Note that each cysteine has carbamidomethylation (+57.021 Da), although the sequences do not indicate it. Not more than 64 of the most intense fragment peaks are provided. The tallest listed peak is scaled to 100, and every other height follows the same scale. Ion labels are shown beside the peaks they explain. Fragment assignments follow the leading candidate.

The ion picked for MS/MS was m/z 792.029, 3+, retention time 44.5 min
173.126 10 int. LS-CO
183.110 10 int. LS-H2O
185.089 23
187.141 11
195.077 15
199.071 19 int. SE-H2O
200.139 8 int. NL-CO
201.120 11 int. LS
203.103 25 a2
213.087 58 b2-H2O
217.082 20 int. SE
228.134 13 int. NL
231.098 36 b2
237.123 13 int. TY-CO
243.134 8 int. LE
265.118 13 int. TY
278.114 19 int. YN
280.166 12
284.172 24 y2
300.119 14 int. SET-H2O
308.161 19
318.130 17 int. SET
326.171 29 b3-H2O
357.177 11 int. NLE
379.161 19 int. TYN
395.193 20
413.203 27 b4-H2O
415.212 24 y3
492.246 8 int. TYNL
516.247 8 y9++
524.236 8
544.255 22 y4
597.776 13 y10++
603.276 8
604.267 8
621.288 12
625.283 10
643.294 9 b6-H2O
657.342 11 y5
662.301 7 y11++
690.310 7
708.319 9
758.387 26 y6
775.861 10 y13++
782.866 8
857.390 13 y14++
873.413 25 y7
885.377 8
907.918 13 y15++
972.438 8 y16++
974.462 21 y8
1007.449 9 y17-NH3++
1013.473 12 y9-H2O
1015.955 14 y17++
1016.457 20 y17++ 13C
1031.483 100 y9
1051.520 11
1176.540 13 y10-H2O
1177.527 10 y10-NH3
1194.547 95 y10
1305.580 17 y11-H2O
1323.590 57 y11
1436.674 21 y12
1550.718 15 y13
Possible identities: {"ETLSETYNLEYGTDTLEMHK": "confident, 99%"}
Calculated monoisotopic mass: 2373.0682 Da; Matched intensity: 84%; Cleavages seen: 17 of 19; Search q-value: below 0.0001; Protein's organism: Photorhabdus laumondii; Precursor neutral mass: 2373.065 Da; Order taken from the database: E1-T2, H19-K20

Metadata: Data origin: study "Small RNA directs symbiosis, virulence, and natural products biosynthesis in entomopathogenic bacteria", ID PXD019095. organism=Photorhabdus laumondii. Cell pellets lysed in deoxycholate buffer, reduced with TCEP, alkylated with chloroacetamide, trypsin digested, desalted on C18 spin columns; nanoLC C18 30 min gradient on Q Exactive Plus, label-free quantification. Digest: trypsin.